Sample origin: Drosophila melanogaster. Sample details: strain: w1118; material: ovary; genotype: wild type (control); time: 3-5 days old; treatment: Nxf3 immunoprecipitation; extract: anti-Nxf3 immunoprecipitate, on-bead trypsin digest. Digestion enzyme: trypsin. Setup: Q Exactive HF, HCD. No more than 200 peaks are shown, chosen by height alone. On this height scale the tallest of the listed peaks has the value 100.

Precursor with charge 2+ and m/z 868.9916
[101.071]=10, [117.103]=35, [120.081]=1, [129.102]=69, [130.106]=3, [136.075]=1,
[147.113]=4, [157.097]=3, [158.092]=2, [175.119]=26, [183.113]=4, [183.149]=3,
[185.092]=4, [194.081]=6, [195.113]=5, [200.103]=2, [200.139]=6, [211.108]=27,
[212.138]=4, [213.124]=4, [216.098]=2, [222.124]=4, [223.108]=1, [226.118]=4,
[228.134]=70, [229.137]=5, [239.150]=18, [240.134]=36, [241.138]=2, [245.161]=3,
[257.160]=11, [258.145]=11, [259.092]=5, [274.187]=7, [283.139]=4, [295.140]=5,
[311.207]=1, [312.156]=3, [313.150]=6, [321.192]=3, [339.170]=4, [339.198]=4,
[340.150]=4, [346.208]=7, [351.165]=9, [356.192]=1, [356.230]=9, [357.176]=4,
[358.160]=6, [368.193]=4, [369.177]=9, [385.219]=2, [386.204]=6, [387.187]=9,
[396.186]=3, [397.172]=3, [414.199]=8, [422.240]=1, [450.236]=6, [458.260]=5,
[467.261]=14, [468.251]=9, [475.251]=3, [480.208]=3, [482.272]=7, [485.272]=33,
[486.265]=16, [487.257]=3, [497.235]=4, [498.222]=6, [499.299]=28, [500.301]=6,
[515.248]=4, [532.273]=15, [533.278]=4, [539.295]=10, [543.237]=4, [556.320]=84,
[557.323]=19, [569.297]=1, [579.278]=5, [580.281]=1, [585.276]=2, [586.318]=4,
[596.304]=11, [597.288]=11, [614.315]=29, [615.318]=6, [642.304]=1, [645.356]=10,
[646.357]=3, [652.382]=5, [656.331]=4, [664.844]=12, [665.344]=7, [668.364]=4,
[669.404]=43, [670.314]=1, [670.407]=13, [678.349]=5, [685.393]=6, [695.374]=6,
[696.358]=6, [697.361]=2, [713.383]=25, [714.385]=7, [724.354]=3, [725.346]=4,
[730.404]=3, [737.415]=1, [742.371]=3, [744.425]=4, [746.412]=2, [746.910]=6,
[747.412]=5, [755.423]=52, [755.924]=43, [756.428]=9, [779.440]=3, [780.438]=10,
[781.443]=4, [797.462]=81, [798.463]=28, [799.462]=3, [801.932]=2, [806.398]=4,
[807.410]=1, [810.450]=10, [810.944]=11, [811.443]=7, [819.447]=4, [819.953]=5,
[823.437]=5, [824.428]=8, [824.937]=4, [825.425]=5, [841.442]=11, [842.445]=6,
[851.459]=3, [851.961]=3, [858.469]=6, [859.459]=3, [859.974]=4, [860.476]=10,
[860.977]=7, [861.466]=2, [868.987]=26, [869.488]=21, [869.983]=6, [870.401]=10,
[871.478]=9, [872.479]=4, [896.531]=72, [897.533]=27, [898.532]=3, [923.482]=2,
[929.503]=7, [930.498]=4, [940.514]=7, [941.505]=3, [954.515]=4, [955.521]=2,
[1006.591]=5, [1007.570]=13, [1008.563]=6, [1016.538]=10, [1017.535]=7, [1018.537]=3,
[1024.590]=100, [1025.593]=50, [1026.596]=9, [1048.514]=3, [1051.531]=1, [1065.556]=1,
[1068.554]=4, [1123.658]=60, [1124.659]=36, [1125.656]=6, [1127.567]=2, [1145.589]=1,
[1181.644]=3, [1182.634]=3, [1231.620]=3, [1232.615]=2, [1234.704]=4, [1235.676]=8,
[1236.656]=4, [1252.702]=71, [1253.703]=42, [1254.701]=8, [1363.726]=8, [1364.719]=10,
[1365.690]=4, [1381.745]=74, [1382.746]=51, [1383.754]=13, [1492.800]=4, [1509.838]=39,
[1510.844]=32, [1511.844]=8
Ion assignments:
175.119	y(1) +R
274.187	y(2) +V
499.299	y(4) +PQ
556.320	y(5) +G
669.404	y(6) +L
797.462	y(7) +Q
896.531	y(8) +V
1024.590	y(9) +Q
1123.658	y(10) +V
1252.702	y(11) +E
1381.745	y(12) +E
1509.838	y(13) +K
755.423	y(13)++
819.447	y(14)++ +Q
228.134	b(2) +VQ
356.230	b(3) +K
485.272	b(4) +E
614.315	b(5) +E
713.383	b(6) +V
841.442	b(7) +Q
940.514	b(8) +V
1181.644	b(10) +QL
668.364	b(12)++ +GP
158.092	y(1)-NH3
257.160	y(2)-NH3
385.219	y(3)-NH3
482.272	y(4)-NH3
539.295	y(5)-NH3
652.382	y(6)-NH3
780.438	y(7)-NH3
1007.570	y(9)-NH3
1235.676	y(11)-NH3
1363.726	y(12)-H2O
1364.719	y(12)-NH3
1492.800	y(13)-NH3
746.412	y(13)-H2O++
746.910	y(13)-NH3++
810.450	y(14)-H2O++
810.944	y(14)-NH3++
211.108	b(2)-NH3
467.261	b(4)-H2O
596.304	b(5)-H2O
597.288	b(5)-NH3
695.374	b(6)-H2O
696.358	b(6)-NH3
823.437	b(7)-H2O
923.482	b(8)-NH3
200.139	a(2)
586.318	a(5)
685.393	a(6)
859.974	parent-H2O++
860.476	parent-NH3++
868.987	parent++
226.118	int PQ
240.134	int KE-H2O
258.145	int KE
259.092	int EE
283.139	int GPQ
340.150	int EEV-H2O
356.192	int QVQ
357.176	int EVQ
358.160	int EEV
368.193	int QKE-H2O
369.177	int KEE-H2O
386.204	int QKE
387.187	int KEE
515.248	int QKEE
101.071	immonium Q
229.137	b(2) isotope
241.138	int KE-H2O isotope
500.301	y(4) isotope
557.323	y(5) isotope
615.318	b(5) isotope
670.407	y(6) isotope
697.361	b(6)-NH3 isotope
714.385	b(6) isotope
747.412	y(13)-NH3++ isotope
755.924	y(13)++ isotope
756.428	y(13)++ 2nd isotope
781.443	y(7)-NH3 isotope
798.463	y(7) isotope
799.462	y(7) 2nd isotope
811.443	y(14)-NH3++ isotope
819.953	y(14)++ isotope
842.445	b(7) isotope
860.977	parent-NH3++ isotope
869.488	parent++ isotope
869.983	parent++ 2nd isotope
897.533	y(8) isotope
898.532	y(8) 2nd isotope
1025.593	y(9) isotope
1026.596	y(9) 2nd isotope
1124.659	y(10) isotope
1125.656	y(10) 2nd isotope
1253.703	y(11) isotope
1254.701	y(11) 2nd isotope
1382.746	y(12) isotope
1383.754	y(12) 2nd isotope
1510.844	y(13) isotope
1511.844	y(13) 2nd isotope
Sequence: VQKEEVQVQLGPQVR, probability 0.99
PTMs: none
Elemental formula: C75H129N23O24
Calculated mass: 1735.9581 Da
Mass error: +6.1 ppm
Share of listed intensity explained: 77%
Bonds covered: 14 of 14
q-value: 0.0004
Protein: Small ribosomal subunit protein uS11A (RpS14a, C0HKA0)
Order taken from the database: none